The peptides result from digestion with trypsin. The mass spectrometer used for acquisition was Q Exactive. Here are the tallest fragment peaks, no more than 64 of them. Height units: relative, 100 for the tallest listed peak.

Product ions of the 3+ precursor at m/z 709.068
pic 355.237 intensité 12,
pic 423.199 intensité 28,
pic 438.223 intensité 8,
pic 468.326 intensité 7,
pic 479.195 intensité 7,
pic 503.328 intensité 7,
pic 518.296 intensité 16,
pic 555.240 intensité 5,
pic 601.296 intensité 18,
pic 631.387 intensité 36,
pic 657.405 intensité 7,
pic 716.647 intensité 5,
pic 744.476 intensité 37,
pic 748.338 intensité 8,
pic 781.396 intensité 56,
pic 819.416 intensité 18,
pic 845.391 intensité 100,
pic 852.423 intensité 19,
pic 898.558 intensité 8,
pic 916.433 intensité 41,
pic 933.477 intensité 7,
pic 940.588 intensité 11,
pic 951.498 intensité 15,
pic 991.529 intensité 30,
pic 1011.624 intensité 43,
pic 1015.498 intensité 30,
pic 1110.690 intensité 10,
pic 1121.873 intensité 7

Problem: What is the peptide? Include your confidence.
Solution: YLIQILPVAVVAPM(ox)YFSGK - very strong

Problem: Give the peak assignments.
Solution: 355.237 [internal LIQ] | 423.199 [y7++] | 479.195 [internal APM(ox)Y] | 518.296 [b4] | 601.296 [y5] | 631.387 [b5] | 744.476 [b6] | 748.338 [y6] | 781.396 [y7-CH4SO] | 845.391 [y7] | 916.433 [y8] | 940.588 [b8] | 951.498 [y9-CH4SO] | 1011.624 [b9] | 1015.498 [y9] | 1110.690 [b10]

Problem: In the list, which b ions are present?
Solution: b4, b5, b6, b8, b9 and b10.

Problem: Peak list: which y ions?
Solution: y5, y6, y7, y8 and y9.

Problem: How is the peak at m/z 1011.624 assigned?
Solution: What appears at m/z 1011.624 is b9, namely the first 9 residues (YLIQILPVA), charge 1+.

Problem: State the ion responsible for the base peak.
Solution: You are looking at y7 at m/z 845.391, which corresponds to the last 7 residues (PMYFSGK), charge 1+.